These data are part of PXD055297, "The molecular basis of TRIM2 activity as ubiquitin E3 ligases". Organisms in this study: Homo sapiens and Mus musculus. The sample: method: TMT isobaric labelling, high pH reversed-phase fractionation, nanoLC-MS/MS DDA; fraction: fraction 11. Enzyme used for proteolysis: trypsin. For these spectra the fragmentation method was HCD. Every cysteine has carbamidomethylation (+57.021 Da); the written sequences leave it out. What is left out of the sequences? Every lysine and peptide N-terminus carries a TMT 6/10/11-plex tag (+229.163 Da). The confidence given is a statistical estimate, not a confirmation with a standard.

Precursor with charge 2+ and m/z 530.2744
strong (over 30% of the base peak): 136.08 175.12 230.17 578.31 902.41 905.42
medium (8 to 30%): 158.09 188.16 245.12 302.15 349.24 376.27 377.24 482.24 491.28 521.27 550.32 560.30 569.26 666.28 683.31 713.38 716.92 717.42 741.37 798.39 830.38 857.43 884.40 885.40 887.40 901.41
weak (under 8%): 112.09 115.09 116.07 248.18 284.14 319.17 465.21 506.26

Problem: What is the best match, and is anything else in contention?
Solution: FNSYGSR
P(correct): 99%

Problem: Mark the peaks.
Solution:
112.09 → immonium R-NH3
136.08 → immonium Y
158.09 → y1-NH3
175.12 → y1
230.17 → intact tag
245.12 → y2-NH3
302.15 → y3-NH3
319.17 → y3
349.24 → a1
377.24 → b1
465.21 → y4-NH3
482.24 → y4
491.28 → b2
521.27 → prec-H2O^2
550.32 → a3
560.30 → b3-H2O
569.26 → y5
578.31 → b3
666.28 → y6-NH3
683.31 → y6
713.38 → a4
741.37 → b4
798.39 → b5